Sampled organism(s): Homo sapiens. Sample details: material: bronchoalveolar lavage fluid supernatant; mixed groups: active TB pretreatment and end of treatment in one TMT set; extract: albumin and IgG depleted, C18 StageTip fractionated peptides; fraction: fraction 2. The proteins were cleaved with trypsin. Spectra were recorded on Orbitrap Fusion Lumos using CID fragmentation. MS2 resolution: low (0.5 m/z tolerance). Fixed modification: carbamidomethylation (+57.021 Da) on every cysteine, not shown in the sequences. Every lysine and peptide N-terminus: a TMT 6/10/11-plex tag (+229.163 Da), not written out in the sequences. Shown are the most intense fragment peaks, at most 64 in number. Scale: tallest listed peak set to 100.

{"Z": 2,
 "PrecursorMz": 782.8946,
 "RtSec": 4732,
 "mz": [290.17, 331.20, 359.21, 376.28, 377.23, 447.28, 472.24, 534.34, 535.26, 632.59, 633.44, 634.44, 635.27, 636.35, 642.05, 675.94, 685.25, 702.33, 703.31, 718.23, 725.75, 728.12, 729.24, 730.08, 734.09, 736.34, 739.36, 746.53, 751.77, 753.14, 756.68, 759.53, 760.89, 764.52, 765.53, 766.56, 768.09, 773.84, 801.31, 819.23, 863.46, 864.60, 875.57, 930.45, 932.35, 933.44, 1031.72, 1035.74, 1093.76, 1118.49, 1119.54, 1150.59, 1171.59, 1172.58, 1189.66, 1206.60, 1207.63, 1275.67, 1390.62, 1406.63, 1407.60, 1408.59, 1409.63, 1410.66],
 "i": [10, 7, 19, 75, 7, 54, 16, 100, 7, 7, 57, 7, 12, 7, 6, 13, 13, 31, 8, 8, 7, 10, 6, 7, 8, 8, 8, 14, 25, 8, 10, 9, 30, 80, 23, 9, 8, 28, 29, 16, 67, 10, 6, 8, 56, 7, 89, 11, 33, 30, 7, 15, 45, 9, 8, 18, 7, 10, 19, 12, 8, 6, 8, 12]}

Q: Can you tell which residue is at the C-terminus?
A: Arginine, R.

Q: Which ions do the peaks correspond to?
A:
mz,ion
290.17,y2
331.20,a1
359.21,b1
472.24,b2
635.27,b3
636.35,b3 isotope
685.25,y5-NH3
702.33,y5
703.31,y5 isotope
736.34,a4
746.53,b4-H2O
764.52,b4
765.53,b4 isotope
773.84,precursor-H2O^2
801.31,y6
863.46,b5
864.60,b5 isotope
930.45,y7
1189.66,y9-NH3
1206.60,y9
1207.63,y9 isotope
1275.67,b8
1390.62,b9

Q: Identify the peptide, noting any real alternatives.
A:
1. EIYEVPWEDR (confidence 0.99)

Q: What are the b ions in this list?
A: b1, b2, b3, b4, b5, b8 and b9.

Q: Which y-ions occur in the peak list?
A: y2, y5, y6, y7 and y9.

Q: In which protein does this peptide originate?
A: Cystatin-S (CST4, P01036), residues 121 to 130.

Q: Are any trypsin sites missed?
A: No site was missed.